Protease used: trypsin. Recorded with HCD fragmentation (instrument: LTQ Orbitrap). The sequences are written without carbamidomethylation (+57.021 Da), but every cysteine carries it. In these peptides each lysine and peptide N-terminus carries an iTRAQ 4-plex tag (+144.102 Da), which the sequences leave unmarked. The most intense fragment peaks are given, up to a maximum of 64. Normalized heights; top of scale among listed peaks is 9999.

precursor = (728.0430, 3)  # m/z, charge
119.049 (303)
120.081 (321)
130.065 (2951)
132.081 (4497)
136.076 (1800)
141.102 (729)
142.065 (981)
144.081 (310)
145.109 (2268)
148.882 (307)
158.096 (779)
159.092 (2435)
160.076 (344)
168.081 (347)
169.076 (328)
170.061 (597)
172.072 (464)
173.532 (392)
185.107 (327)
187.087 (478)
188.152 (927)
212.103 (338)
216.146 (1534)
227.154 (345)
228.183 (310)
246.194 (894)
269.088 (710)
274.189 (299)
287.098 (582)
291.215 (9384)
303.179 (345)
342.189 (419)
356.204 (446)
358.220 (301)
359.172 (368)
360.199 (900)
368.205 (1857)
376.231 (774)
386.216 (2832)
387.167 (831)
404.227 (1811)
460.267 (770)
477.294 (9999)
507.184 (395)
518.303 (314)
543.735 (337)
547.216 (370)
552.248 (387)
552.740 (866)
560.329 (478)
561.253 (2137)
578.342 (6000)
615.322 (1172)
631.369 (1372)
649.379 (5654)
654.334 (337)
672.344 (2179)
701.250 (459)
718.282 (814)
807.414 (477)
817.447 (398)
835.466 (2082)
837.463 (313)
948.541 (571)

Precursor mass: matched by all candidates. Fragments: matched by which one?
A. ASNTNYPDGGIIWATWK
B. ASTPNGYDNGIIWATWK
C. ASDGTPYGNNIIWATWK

Choose B, ASTPNGYDNGIIWATWK. Matching b and y ions: 8 for A, 11 for B and 8 for C.

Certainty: 0.99
Fragment matches: imm. Y (136.076); intact tag (145.109); imm. W (159.092); int NG (172.072); a1 (188.152); int PN (212.103); b1 (216.146); y1-NH3 (274.189); int DNG (287.098); y1 (291.215); b2 (303.179); int WAT (359.172); a3 (376.231); b3-H2O (386.216); b3 (404.227); y2-NH3 (460.267); y2 (477.294); int PNGYD (547.216); y3-H2O (560.329); y3 (578.342); b5 (615.322); y4-H2O (631.369); y4 (649.379); b6-H2O (654.334); b6 (672.344); y5-H2O (817.447); y5 (835.466); y6 (948.541)